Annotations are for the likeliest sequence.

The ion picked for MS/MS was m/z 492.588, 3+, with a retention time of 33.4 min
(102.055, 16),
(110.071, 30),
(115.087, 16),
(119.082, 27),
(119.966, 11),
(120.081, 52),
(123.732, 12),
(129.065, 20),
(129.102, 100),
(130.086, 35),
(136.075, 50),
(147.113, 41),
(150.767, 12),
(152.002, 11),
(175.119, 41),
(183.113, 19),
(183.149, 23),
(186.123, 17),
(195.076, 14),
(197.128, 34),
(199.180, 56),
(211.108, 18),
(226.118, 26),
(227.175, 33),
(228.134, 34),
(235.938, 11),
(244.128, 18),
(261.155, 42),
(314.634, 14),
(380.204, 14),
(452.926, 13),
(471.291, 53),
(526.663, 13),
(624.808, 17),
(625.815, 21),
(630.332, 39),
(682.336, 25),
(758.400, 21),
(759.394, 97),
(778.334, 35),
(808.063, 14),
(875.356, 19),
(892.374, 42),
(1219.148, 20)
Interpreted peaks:
102.055 imm. E
129.102 y1-H2O
130.086 y1-NH3
136.075 imm. Y
147.113 y1
211.108 b2-NH3
228.134 b2
244.128 y2-NH3
261.155 y2
471.291 y4
624.808 y10²⁺
Putative IDs:
  LNVDRYEDPLNK, very likely, 90%
Modified residues: none; Formula: C64H102N18O22; Intensity explained: 33%; Bond coverage: 4 of 11; Protein match: Malic enzyme (LOC103519110, A0A3Q0JD41); Position in protein: 141-152; Order not fixed by the main ion series: L1-N2, V3-D8, P9-L10

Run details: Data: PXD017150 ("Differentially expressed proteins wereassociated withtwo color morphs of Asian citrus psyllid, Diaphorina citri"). The sample originates from Diaphorina citri. Digestion enzyme: trypsin. Measured on Q Exactive.